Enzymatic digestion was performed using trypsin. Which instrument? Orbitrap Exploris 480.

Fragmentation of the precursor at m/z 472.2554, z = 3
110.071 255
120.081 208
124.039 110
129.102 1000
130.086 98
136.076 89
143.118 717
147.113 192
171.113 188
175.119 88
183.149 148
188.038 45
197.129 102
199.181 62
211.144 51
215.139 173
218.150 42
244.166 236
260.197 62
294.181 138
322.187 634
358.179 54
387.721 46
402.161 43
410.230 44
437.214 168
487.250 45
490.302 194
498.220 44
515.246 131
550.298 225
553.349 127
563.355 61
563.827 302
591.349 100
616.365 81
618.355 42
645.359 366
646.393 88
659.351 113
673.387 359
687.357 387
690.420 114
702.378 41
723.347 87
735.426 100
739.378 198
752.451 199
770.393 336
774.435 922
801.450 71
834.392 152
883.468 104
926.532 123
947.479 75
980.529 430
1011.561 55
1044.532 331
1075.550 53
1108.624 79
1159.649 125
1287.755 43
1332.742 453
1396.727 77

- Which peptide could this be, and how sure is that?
  ELKPIM[Oxidation]HLDFR [firm]

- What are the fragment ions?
  y1: 175.119
y2: 322.187
y3: 437.214
y4: 550.298
y5: 687.357
y6: 834.392
y7: 947.479
y8: 1044.532
y6-CH4SO: 770.393
y8-CH4SO: 980.529
y9-CH4SO: 1108.624
b5-H2O: 563.355
a2: 215.139
PIM[Oxidation] internal: 358.179
PIM[Oxidation]HLD internal: 723.347
H immonium: 110.071
F immonium: 120.081

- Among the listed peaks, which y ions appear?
  y1, y2, y3, y4, y5, y6, y7 and y8.

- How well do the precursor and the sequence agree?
  By calculation the m/z is 472.2552, which means an error of +0.4 ppm.

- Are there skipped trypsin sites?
  Zero.

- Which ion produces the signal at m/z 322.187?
  m/z 322.187 is identified as y2, representing the last 2 residues (FR), charge 1+.